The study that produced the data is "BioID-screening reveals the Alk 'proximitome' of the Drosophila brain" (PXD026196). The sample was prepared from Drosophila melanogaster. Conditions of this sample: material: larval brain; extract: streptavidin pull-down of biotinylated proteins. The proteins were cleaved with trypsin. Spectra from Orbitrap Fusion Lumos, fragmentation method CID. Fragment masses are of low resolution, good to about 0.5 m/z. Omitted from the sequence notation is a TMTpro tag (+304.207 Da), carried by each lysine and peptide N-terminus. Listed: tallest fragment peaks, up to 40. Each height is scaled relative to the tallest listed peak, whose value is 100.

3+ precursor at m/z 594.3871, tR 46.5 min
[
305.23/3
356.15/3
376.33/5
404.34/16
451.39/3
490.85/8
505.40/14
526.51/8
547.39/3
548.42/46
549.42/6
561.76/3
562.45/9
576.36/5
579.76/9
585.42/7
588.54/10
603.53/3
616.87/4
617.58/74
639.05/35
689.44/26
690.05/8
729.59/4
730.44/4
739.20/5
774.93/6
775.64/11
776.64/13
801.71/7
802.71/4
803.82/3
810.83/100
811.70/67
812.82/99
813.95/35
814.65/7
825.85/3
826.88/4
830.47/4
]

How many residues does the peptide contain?
9 residues in total.

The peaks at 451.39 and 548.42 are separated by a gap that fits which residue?
With a residue mass of 97.05, proline (P) matches the gap of 97.03.

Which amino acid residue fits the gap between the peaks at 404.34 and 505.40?
The match is threonine (T): gap 101.06, residue mass 101.05.

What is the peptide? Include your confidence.
VTPGAAKPK
Match probability: 0.99

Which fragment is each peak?
451.39 is y1, 548.42 is y2, 490.85 is y3++, 526.51 is y4++, 639.05 is y7++, 689.44 is y8++, 404.34 is b1, 505.40 is b2, 730.44 is b5, 801.71 is b6, 617.58 is b7++, 376.33 is a1, 588.54 is parent-H2O+++, 549.42 is y2 M+1, 802.71 is b6 M+1

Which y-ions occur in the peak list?
y1, y2, y3, y4, y7 and y8.

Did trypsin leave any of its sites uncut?
The peptide contains none.

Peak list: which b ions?
b1, b2, b5, b6 and b7.

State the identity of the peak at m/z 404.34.
The peak at m/z 404.34 is assigned to b1, which represents the first residue (V), charge 1+.